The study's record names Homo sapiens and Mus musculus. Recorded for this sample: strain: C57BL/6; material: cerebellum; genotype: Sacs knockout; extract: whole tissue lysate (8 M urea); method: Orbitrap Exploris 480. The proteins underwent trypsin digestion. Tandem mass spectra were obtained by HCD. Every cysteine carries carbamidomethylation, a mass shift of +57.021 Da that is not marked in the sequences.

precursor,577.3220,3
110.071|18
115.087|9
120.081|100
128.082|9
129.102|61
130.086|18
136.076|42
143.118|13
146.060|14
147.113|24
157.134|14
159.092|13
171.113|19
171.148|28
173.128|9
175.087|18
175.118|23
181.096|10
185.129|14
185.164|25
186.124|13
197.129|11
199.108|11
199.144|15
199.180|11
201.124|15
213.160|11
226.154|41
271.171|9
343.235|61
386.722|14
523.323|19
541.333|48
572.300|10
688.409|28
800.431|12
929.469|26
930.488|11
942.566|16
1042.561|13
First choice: IGKLEGW[Oxidation]ELFPTPKV (35%)
Measured neutral mass: 1728.944 Da
Marked peaks:
Imm-F	120.081
a2	143.118
Imm-W	159.092
b2	171.113
int PT-H2O	181.096
int GK	186.124
int PT	199.108
int PK	226.154
b5²⁺	271.171
y3	343.235
b5-H2O	523.323
b5	541.333
y6	688.409
b7	800.431
b8	929.469
b9	1042.561